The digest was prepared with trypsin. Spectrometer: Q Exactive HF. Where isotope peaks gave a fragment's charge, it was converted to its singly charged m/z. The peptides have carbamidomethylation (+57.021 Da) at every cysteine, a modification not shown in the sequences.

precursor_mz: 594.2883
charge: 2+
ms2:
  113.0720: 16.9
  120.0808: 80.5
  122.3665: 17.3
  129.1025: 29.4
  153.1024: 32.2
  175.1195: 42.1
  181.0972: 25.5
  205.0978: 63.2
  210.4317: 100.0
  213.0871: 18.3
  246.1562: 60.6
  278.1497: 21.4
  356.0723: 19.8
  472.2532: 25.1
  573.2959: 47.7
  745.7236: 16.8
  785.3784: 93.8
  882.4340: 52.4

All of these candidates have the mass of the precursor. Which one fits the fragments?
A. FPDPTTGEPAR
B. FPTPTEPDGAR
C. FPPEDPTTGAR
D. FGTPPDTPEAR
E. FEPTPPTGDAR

D: FGTPPDTPEAR. Matched b and y ion counts: 3 for A, 2 for B, 2 for C, 7 for D and 2 for E.

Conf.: 0.99
Matched peaks: 785.3784 y7, 120.0808 imm(F), 205.0978 b2, 246.1562 y2, 882.4340 y8, 573.2959 y5, 175.1195 y1, 472.2532 y4, 278.1497 a3, 213.0871 int(PD)